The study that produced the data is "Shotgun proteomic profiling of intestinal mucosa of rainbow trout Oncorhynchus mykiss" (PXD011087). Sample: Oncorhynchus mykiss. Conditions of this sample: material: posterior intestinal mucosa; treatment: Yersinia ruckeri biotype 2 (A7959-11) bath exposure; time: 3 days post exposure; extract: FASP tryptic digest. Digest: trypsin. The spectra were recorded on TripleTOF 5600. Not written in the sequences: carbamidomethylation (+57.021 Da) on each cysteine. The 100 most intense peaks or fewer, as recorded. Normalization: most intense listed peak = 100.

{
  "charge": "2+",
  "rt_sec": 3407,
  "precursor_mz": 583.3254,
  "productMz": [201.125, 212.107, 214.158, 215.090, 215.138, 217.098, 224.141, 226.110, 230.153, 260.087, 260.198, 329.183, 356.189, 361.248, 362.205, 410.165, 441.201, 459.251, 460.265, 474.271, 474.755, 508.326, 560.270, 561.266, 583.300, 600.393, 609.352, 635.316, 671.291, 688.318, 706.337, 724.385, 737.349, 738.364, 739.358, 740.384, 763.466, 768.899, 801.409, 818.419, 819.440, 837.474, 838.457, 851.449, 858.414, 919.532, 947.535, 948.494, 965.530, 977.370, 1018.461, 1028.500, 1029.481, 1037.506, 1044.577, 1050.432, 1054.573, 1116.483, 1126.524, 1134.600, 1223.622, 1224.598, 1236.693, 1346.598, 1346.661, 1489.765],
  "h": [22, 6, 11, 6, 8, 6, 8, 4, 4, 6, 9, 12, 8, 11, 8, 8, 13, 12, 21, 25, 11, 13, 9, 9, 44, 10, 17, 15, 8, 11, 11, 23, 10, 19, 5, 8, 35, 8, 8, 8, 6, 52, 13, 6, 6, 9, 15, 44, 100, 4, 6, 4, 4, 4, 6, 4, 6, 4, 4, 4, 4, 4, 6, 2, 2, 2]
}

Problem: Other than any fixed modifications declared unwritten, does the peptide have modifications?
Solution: Nope.

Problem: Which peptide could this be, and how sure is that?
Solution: {"TVQLDTFTIK": "99%"}

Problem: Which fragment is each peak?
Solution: 965.530 [y8] | 837.474 [y7] | 948.494 [y8-NH3] | 474.271 [y8-H2O 2+] | 724.385 [y6] | 201.125 [b2] | 609.352 [y5] | 947.535 [y8-H2O] | 329.183 [b3] | 474.755 [y8-NH3 2+] | 361.248 [y3] | 260.198 [y2] | 215.138 [internal TI]

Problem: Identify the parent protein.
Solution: Ras-related protein Rab-25 (A0A8C7VLW8), residues 51 to 60; it is shared, with other genes numbering 2.